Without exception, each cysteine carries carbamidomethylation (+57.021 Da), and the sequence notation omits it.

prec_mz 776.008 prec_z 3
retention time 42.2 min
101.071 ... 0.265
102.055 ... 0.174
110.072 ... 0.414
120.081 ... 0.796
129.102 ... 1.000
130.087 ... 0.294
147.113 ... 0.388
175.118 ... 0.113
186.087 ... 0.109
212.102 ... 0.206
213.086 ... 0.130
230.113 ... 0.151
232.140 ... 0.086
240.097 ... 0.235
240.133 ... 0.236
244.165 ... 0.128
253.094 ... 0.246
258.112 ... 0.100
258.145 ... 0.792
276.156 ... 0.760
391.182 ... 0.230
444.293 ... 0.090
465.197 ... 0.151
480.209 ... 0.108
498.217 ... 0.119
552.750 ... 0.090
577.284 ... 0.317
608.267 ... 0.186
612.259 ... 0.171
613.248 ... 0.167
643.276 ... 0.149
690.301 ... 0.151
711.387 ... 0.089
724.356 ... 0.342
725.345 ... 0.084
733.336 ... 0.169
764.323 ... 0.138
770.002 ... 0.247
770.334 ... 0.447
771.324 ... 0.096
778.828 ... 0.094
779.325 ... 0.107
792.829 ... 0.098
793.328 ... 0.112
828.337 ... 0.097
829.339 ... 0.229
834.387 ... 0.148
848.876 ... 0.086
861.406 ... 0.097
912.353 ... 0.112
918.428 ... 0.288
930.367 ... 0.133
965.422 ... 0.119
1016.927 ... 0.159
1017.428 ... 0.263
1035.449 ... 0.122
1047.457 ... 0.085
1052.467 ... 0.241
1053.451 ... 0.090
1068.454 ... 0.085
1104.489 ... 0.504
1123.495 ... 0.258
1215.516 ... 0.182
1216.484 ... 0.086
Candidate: QEKEDSETFQGEGHFSVDEK (prob. 99%)
Chemical formula: C98H144N26O40
Calculated mass: 2325.0033 Da
Cleavages seen: 11 of 19
Measured neutral mass: 2325.002 Da
Explained peaks: a1 101.071; Imm-E 102.055; Imm-H 110.072; Imm-F 120.081; y1-H2O 129.102; y1-NH3 130.087; y1 147.113; internal QG 186.087; a2 230.113; b2-H2O 240.097; b2 258.112; y2-H2O 258.145; y2 276.156; y3 391.182; b8-H2O++ 465.197; b4-NH3 498.217; y10++ 552.750; y5 577.284; y11-NH3++ 608.267; b5-H2O 612.259; b5-NH3 613.248; y6 724.356; prec-H2O+++ 770.002; prec-NH3+++ 770.334; b14-H2O++ 792.829; b14-NH3++ 793.328; b7-H2O 828.337; y15++ 848.876; y7 861.406; y8 918.428; b8-NH3 930.367; b18-H2O++ 1016.927; b18-NH3++ 1017.428; y9 1047.457; y10 1104.489; y11-NH3 1215.516

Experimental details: Enzymatic digestion was performed using trypsin. Instrument used: Q Exactive HF. Fragmentation used: HCD.